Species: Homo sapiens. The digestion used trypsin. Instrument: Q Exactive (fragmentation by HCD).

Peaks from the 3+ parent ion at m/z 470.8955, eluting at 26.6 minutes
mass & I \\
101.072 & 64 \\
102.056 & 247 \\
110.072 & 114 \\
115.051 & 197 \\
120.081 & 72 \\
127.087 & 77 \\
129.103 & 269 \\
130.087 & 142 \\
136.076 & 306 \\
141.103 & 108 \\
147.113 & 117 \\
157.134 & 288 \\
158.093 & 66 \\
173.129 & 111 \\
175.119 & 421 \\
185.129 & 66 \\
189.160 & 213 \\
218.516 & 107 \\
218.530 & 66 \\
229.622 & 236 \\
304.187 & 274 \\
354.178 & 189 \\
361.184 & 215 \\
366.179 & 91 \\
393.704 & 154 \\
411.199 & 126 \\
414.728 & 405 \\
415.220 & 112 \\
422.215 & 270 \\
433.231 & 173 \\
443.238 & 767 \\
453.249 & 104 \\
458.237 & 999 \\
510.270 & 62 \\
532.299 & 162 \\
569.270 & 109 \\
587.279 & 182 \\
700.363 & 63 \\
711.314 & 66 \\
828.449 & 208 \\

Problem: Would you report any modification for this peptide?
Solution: Yes, it bears a diglycine remnant of ubiquitin on K2 and oxidation on M3.

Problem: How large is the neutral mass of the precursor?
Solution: By the relation M = (m/z − 1.00728) × 3, M is 1409.665 Da.

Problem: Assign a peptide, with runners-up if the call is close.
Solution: AK(gg)M(ox)YSIEPADR - 0.99

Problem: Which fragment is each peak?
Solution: 102.056 is Imm-E | 136.076 is Imm-Y | 158.093 is y1-NH3 | 175.119 is y1 | 229.622 is y4²⁺ | 361.184 is y3 | 458.237 is y4 | 569.270 is y5-H2O | 587.279 is y5 | 700.363 is y6 | 711.314 is b5